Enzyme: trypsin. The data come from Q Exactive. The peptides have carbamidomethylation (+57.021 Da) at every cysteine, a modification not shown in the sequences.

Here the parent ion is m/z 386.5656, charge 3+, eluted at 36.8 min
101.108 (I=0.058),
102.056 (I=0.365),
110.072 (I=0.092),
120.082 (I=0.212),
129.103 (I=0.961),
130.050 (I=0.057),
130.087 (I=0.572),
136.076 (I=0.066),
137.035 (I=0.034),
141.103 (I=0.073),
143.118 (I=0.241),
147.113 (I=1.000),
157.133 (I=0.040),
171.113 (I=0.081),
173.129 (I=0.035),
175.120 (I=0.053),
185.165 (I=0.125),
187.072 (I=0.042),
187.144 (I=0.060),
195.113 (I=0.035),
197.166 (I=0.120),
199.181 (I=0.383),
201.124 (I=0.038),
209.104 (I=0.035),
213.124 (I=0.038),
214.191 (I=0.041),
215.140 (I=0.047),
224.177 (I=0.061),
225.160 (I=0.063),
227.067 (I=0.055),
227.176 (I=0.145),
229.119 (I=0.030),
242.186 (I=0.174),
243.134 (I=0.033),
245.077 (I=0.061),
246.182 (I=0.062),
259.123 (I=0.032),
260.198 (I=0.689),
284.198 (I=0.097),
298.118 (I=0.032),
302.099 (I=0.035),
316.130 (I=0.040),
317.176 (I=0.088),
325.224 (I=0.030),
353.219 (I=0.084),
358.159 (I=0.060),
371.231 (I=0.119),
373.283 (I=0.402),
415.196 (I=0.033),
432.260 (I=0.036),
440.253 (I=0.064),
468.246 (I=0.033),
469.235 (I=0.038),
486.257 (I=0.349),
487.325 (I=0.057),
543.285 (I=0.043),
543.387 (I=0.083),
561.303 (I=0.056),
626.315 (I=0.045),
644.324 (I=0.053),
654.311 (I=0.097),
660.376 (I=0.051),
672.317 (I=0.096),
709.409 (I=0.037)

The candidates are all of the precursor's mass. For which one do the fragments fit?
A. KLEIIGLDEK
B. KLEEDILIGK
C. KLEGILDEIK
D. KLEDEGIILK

Candidate D: KLEDEGIILK. Count of matched b and y ions: 3 for A, 4 for B, 4 for C and 9 for D.

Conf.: near certain
Peak labels: 101.11 -> a1, 102.06 -> E immonium, 129.10 -> y1-H2O, 130.09 -> y1-NH3, 143.12 -> internal-GI-CO, 147.11 -> y1, 171.11 -> internal-GI, 187.07 -> internal-EG, 187.14 -> y3++, 199.18 -> internal-II-CO, 214.19 -> a2, 215.14 -> internal-LE-CO, 224.18 -> b2-H2O, 225.16 -> b2-NH3, 227.07 -> internal-ED-H2O, 227.18 -> internal-II, 242.19 -> b2, 243.13 -> internal-LE, 245.08 -> internal-ED, 260.20 -> y2, 284.20 -> internal-GII, 302.10 -> internal-DEG, 353.22 -> b3-H2O, 358.16 -> internal-LED, 371.23 -> b3, 373.28 -> y3, 468.25 -> b4-H2O, 469.24 -> b4-NH3, 486.26 -> b4, 543.39 -> y5, 644.32 -> a6, 654.31 -> b6-H2O, 672.32 -> b6